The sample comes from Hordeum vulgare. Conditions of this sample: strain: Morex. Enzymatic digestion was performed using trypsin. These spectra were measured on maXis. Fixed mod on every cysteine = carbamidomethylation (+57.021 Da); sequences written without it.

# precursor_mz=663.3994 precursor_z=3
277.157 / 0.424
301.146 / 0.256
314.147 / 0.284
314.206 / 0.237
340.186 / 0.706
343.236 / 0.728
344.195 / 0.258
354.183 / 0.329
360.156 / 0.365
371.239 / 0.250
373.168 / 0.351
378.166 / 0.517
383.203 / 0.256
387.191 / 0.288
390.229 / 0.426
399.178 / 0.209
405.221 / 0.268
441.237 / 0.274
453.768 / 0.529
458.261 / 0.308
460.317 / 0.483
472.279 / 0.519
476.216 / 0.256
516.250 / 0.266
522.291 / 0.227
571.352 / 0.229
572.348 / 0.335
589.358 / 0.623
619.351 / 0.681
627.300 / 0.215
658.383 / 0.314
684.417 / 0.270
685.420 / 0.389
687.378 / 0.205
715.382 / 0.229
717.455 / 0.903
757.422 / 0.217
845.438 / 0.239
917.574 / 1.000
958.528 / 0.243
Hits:
* LKTEFPELLSIKESLIK [confident, 99%]
PTMs: none | Elemental formula: C93H158N20O27 | Error: +8.0 ppm | Explained intensity: 52% | Bond coverage: 9 of 16 | Observed mass: 1987.176 Da
Assigned peaks: int(PEL) at 340.186 | b3 at 343.236 | int(TEF-H2O) at 360.156 | int(TEF) at 378.166 | int(SIKE) at 458.261 | y4 at 460.317 | b4 at 472.279 | y5-H2O at 571.352 | y5 at 589.358 | b5 at 619.351 | y12^2 at 685.420 | y6 at 717.455 | b7 at 845.438 | y8 at 917.574 | b8 at 958.528